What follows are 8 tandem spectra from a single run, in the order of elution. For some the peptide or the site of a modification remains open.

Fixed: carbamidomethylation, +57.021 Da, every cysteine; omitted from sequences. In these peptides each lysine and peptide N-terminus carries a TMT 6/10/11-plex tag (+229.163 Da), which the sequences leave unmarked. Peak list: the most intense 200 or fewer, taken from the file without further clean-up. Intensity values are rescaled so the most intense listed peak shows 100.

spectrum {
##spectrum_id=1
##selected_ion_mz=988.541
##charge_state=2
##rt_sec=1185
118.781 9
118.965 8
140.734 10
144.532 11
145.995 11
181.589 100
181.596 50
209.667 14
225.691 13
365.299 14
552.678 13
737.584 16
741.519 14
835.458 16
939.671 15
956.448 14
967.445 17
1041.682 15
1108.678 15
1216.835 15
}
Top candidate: unassigned

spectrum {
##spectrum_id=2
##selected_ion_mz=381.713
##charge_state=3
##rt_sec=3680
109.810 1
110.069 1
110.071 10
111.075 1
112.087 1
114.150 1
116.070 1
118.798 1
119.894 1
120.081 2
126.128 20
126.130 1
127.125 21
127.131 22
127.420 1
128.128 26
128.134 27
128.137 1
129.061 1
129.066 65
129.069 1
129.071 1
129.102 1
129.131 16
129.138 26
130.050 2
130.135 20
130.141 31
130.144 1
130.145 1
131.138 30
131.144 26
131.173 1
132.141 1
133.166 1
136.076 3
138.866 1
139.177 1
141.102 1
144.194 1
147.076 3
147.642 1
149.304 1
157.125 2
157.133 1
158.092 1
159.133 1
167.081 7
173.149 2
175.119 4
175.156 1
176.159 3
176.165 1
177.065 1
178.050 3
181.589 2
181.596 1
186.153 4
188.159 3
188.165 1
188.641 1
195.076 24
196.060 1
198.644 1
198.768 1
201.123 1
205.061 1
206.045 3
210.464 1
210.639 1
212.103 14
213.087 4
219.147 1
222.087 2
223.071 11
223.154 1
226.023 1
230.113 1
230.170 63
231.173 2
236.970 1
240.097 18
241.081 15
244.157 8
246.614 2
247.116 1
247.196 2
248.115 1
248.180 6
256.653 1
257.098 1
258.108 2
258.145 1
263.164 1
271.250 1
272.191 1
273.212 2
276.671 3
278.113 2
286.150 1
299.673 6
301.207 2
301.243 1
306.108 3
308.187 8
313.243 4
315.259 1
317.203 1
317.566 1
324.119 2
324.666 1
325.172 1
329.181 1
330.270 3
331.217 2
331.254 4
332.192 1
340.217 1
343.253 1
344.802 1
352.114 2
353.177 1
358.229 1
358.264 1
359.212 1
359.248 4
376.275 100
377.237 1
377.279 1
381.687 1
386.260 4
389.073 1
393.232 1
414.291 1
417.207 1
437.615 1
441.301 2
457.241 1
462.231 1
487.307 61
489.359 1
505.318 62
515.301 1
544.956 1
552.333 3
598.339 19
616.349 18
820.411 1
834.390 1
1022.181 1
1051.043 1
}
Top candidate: unknown

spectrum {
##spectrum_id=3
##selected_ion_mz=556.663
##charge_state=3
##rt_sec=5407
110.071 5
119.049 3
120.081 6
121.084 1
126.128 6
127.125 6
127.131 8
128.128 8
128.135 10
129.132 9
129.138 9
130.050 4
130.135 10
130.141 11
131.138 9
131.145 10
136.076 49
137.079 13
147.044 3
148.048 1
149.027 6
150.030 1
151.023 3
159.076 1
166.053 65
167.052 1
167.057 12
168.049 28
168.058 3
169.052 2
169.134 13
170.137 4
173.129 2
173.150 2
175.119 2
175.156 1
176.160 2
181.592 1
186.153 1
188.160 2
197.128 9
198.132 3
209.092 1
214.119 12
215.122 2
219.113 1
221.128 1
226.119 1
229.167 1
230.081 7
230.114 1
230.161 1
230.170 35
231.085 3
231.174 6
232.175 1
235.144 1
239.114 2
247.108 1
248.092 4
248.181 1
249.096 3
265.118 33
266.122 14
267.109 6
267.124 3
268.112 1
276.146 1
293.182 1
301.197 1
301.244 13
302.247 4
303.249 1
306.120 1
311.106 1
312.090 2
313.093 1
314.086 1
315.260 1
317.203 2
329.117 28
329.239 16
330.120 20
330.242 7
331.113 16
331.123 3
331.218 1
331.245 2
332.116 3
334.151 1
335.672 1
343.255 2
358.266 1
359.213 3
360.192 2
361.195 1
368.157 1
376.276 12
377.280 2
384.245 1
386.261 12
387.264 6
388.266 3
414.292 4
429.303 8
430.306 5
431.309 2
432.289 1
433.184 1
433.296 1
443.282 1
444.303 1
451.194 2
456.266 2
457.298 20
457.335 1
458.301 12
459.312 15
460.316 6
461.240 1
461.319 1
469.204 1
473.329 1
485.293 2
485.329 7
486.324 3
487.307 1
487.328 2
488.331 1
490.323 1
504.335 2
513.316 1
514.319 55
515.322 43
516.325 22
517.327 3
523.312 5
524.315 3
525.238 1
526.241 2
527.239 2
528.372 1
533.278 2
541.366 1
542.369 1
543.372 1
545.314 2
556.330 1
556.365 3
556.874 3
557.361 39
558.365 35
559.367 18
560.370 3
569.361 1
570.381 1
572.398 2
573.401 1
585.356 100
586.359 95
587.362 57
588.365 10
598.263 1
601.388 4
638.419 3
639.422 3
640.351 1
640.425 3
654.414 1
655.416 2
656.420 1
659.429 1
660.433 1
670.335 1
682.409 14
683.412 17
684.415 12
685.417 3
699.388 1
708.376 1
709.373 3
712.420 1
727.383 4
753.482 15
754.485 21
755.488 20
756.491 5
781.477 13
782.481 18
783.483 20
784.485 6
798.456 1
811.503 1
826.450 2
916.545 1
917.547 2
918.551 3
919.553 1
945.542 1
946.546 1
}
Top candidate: EPPSSVLQPQK (confidence 60%)
Fragment assignments:
tag reporter	126.128
tag reporter	127.125
tag reporter	127.131
tag reporter	128.128
tag reporter	128.135
tag reporter	129.132
tag reporter	129.138
tag reporter	130.135
tag reporter	130.141
tag reporter	131.138
tag reporter	131.145
cleaved tag	230.170
cleaved tag 13C	231.174
cleaved tag 13C2	232.175
y3++	301.197
a1	331.218
y1-H2O	358.266
b1	359.213
y1	376.276
y1 13C	377.280
b2	456.266
y2-H2O	486.324
y2-NH3	487.307
y2-H2O 13C	487.328
y2-H2O 13C2	488.331
y2	504.335
y3	601.388
b4	640.351
a5	699.388
b5-H2O	709.373
y4-NH3	712.420
b5	727.383
a6	798.456
b6	826.450

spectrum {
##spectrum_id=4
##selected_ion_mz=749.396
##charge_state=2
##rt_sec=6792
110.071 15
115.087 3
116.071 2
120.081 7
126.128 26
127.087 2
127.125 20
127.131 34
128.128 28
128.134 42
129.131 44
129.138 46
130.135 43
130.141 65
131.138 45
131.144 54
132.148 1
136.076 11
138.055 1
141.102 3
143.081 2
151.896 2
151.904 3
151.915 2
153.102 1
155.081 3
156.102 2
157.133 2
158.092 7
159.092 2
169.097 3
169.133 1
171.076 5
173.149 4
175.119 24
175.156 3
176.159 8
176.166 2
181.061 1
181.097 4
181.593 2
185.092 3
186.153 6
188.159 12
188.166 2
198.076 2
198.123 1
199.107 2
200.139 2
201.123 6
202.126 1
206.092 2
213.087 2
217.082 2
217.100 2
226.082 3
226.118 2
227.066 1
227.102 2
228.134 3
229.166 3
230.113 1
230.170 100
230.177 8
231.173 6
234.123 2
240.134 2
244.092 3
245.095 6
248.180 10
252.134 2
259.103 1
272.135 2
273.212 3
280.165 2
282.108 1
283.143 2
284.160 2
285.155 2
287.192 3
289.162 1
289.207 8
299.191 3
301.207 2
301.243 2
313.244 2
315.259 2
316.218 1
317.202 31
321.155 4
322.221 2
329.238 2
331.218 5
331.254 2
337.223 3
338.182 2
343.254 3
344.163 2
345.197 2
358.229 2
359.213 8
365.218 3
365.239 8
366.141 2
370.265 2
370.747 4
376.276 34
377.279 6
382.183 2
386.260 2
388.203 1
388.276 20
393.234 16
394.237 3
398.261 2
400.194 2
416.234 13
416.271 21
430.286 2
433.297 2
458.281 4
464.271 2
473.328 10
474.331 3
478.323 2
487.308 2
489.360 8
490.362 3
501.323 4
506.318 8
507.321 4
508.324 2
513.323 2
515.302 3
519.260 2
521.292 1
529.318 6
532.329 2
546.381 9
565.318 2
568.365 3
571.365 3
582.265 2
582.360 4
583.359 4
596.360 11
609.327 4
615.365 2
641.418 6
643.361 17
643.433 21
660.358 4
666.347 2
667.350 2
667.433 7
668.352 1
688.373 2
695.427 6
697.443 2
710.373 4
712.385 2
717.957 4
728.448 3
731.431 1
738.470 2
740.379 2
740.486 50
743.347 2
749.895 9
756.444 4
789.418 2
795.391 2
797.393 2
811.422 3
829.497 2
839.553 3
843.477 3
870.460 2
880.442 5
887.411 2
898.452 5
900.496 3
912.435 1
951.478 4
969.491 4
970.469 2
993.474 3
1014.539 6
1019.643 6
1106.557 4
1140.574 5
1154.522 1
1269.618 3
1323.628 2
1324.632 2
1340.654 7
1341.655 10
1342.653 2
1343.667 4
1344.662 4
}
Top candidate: no peptide assigned

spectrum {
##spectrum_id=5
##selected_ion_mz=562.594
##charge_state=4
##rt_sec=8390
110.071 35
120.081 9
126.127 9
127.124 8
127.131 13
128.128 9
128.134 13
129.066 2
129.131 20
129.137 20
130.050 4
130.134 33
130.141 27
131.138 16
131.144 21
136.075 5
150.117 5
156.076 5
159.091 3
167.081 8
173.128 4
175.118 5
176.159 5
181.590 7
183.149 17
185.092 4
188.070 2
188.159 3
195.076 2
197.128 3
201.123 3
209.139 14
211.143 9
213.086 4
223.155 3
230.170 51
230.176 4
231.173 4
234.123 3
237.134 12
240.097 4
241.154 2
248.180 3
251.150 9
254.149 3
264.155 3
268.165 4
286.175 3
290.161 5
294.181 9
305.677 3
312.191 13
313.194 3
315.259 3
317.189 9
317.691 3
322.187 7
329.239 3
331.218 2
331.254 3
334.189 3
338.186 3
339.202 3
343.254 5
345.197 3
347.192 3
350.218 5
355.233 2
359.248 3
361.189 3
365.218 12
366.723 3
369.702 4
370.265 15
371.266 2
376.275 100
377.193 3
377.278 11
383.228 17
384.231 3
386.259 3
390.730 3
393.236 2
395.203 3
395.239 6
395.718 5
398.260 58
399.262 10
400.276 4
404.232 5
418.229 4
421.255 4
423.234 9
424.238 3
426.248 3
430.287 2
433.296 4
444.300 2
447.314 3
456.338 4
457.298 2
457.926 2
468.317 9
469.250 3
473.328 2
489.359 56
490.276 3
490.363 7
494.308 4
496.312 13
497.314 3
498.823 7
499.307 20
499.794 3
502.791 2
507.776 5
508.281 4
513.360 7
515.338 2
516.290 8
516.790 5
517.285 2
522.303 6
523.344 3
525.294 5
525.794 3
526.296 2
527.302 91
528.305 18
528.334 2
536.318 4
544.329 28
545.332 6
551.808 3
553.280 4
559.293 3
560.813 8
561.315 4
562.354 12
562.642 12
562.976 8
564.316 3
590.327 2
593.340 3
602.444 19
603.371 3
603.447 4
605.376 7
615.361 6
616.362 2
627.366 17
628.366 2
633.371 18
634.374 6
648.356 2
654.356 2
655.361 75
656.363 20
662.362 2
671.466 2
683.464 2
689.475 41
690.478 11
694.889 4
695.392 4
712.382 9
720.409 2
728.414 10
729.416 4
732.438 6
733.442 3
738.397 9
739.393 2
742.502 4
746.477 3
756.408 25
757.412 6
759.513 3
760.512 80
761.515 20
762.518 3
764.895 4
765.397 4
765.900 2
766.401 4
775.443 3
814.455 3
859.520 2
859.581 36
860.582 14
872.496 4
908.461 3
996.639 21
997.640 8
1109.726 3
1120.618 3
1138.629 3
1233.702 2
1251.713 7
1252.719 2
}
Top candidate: PAEQTPLTALHVASLIK (confidence 90%)
Elemental formula: C97[13C]8H177N23[15N]2O28
Fragment assignments:
imm. H	110.071
tag reporter	126.127
tag reporter	127.124
tag reporter	127.131
tag reporter	128.128
tag reporter	128.134
tag reporter	129.131
tag reporter	129.137
tag reporter	130.134
tag reporter	130.141
tag reporter	131.138
tag reporter	131.144
int SL-CO	173.128
int PL-CO	183.149
int SL	201.123
int HV-CO	209.139
int PL	211.143
int LH-CO	223.155
cleaved tag	230.170
cleaved tag 13C	231.173
int HV	237.134
int LH	251.150
int LTA-H2O	268.165
int LTA	286.175
int TPL-H2O	294.181
int TPL	312.191
int TPL 13C	313.194
int ALH	322.187
int LHV	350.218
y1-NH3	359.248
a2	370.265
a2 13C	371.266
y1	376.275
y1 13C	377.278
int PLTA	383.228
int PLTA 13C	384.231
int HVAS	395.203
b2	398.260
int LTAL	399.262
int ALHV	421.255
int TALH	423.234
int TALH 13C	424.238
y2	489.359
y2 13C	490.363
int PLTAL	496.312
int PLTAL 13C	497.314
y7++	498.823
a3	499.307
b3	527.302
b3 13C	528.305
y3	602.444
y3 13C	603.447
a4	627.366
a4 13C	628.366
int PLTALH	633.371
int PLTALH 13C	634.374
b4	655.361
b4 13C	656.363
y4-H2O	671.466
y4	689.475
y4 13C	690.478
b11++	694.889
b11++ 13C	695.392
a5	728.414
a5 13C	729.416
b5-H2O	738.397
y5-H2O	742.502
y12++	746.477
b5	756.408
b5 13C	757.412
y5	760.512
y5 13C	761.515
y5 13C2	762.518
b14-H2O++	814.455
y6	859.581
y6 13C	860.582
y7	996.639
y7 13C	997.640
y8	1109.726
b9-H2O	1120.618
b9	1138.629
b10-H2O	1233.702
b10	1251.713
b10 13C	1252.719

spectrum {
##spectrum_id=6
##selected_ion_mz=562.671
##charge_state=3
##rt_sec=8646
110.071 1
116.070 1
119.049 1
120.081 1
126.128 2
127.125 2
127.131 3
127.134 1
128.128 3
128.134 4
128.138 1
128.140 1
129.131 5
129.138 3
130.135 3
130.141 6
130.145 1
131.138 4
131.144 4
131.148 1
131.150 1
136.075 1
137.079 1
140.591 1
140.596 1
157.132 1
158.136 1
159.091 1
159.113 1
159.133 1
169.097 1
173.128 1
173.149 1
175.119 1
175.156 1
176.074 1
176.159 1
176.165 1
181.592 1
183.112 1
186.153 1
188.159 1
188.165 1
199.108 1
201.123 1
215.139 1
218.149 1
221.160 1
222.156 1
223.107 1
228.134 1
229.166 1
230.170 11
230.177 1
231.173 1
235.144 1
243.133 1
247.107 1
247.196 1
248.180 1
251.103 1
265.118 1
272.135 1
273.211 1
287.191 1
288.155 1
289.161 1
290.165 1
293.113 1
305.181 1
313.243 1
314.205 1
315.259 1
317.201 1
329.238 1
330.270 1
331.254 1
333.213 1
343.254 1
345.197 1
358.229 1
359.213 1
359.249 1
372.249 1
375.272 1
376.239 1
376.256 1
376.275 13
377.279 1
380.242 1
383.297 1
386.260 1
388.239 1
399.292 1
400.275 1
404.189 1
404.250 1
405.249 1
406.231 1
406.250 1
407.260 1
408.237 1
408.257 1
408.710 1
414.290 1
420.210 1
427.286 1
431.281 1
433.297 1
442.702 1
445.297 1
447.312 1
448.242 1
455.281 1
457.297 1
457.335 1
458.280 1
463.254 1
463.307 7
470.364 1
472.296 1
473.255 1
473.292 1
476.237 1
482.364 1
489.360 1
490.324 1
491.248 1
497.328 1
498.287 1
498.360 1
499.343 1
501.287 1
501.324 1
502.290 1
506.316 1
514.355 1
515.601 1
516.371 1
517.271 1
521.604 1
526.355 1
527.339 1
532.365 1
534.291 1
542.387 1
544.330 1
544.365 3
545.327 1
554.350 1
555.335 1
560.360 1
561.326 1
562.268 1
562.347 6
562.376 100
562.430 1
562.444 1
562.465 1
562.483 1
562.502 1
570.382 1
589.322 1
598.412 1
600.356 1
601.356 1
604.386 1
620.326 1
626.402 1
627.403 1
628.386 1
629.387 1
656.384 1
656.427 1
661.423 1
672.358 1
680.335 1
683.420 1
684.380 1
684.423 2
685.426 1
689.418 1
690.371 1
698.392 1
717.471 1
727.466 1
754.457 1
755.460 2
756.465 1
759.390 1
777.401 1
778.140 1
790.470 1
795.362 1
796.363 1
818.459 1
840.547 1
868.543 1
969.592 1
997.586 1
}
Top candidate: none found

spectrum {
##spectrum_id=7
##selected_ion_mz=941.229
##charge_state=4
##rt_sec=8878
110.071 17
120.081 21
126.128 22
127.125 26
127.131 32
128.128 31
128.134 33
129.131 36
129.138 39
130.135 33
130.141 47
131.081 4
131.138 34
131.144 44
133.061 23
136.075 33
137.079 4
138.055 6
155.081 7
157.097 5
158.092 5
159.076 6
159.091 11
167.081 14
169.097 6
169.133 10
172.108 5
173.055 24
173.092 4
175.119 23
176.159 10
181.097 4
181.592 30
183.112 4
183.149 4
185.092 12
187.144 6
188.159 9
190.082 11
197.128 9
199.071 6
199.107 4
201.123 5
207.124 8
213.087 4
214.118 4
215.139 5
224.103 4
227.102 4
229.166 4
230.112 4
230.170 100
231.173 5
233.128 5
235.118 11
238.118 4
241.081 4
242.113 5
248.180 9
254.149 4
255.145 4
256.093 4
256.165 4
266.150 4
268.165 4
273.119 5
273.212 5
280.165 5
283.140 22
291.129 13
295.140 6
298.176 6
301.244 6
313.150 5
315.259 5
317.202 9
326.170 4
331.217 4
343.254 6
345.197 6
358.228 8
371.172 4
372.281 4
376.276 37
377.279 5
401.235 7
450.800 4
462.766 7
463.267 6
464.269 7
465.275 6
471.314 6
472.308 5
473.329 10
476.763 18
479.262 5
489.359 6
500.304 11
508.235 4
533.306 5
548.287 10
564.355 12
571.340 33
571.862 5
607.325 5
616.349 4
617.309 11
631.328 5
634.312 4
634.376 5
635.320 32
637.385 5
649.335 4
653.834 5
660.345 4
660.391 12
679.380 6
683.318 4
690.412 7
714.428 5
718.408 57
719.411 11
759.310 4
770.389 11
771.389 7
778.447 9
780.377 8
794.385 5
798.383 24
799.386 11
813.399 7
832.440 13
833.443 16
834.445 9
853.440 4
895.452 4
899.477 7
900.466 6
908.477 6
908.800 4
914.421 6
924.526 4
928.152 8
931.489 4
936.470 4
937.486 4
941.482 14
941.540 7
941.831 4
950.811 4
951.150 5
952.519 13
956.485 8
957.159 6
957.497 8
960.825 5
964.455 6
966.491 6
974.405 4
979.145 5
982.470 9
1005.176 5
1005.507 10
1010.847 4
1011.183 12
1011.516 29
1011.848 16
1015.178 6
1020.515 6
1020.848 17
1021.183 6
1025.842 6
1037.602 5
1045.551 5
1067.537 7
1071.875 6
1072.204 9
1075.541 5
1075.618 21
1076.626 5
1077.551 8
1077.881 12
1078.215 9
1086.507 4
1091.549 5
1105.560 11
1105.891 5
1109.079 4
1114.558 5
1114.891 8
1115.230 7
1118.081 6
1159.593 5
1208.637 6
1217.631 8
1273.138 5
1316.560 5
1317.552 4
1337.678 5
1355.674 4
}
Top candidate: unidentified

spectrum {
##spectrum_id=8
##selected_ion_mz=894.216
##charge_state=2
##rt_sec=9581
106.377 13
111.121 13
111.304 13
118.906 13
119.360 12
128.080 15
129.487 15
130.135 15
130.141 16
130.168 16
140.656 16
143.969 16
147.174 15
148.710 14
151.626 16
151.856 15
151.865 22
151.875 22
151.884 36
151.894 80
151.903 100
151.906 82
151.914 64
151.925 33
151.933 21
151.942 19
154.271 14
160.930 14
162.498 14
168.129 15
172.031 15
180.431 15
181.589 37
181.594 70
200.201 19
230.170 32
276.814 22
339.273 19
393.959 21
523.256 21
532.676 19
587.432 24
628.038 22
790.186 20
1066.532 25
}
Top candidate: no peptide assigned

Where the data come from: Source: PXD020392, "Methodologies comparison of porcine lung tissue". Taxonomy: Sus scrofa domesticus. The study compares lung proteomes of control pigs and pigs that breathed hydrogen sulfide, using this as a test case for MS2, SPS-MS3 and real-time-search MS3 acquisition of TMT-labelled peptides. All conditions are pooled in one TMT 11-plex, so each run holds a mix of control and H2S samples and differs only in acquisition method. The sample: material: lung tissue; tmt mix: control and hydrogen sulfide inhalation lung samples; fraction: fraction 4. The enzyme used for digestion was trypsin. Fragment spectra were generated by HCD and measured on Orbitrap Fusion Lumos.